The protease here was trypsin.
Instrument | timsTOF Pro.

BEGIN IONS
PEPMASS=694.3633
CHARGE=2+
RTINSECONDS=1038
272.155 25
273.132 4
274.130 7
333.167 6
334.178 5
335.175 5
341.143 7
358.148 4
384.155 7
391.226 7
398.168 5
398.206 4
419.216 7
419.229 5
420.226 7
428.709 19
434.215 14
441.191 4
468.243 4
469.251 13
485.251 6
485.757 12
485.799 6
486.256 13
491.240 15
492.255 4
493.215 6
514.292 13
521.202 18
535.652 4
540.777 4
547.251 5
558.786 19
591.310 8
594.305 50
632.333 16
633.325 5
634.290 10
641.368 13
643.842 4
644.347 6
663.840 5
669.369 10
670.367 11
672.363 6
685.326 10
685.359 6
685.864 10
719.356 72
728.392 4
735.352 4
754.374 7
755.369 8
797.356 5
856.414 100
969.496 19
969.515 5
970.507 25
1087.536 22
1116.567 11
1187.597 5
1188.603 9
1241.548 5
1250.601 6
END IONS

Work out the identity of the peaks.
{"272.155": "b3", "391.226": "a4", "419.229": "b4", "420.226": "b8-18^2", "428.709": "y7^2", "469.251": "int. AFLH", "485.251": "y8^2", "514.292": "b5-18", "558.786": "y9^2", "594.305": "y10^2", "632.333": "y5", "641.368": "a6", "643.842": "y11^2", "644.347": "y11^2+i", "669.369": "b6", "685.359": "precursor-18^2", "685.864": "precursor-17^2", "719.356": "y6", "856.414": "y7", "969.515": "y8", "1116.567": "y9", "1187.597": "y10"}

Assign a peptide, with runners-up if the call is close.
TVAFLHSTVQER
Posterior probability: 0.99

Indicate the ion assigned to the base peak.
The peak at m/z 856.414 is y7: the last 7 residues (HSTVQER), charge 1+.

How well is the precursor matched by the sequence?
The error is -9.7 ppm relative to the theoretical m/z of 694.3701.